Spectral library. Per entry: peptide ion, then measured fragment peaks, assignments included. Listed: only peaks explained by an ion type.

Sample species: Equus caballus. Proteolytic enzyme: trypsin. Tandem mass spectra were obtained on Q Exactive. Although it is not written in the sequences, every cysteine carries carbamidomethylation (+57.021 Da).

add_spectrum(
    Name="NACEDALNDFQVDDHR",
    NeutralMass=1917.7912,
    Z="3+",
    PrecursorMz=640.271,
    mzs=[120.080,133.043,158.092,186.087,312.178,329.090,346.117,405.107,458.716,542.232,573.250,578.574,629.793,656.799,665.313,722.825,769.356,778.340,787.348,858.852,867.361,916.424,1031.455,1145.493],
    intensities=[28,28,100,58,66,16,24,19,20,42,23,12,28,17,17,50,40,44,53,28,79,27,19,21],
    label=["imm(F)","imm(C(cam))","a2","b2","y2","b3-NH3","b3","int(CED)","y7^2","y4","y9^2","y14^3","y10^2","y11-NH3^2","y11^2","y12^2","y6","y13-H2O^2","y13^2","y14-NH3^2","y14^2","y7","y8","y9"]
)
Certainty: near certain, 99%

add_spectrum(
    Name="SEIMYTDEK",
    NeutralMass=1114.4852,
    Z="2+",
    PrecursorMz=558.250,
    mzs=[102.055,104.053,129.102,130.086,136.076,147.113,189.087,199.071,217.081,217.136,237.122,245.076,245.131,258.144,265.118,267.116,276.155,295.111,302.170,312.155,330.165,346.124,362.133,373.171,380.144,391.181,396.158,408.195,450.212,461.207,474.219,492.229,509.188,511.185,606.259,624.268,637.281,655.292,768.320,786.332,881.411,899.416,1010.446],
    intensities=[4,3,6,3,5,7,71,2,100,17,2,3,8,16,2,5,23,5,2,2,21,4,3,2,4,13,1,2,1,1,3,21,4,4,1,3,4,46,2,59,2,40,1],
    label=["imm(E)","imm(M)","y1-H2O","y1-NH3","imm(Y)","y1","a2","b2-H2O","b2","int(IM-CO)","int(YT-CO)","int(DE)","int(IM)","y2-H2O","int(YT)","int(MY-CO)","y2","int(MY)","a3","b3-H2O","b3","int(TDE)","int(YTD-H2O)","y3-H2O","int(YTD)","y3","int(MYT)","int(IMY)","y7^2","b4","y4-H2O","y4","int(YTDE)","int(MYTD)","b5-H2O","b5","y5-H2O","y5","y6-H2O","y6","y7-H2O","y7","y8-H2O"]
)
Certainty: near certain, 99%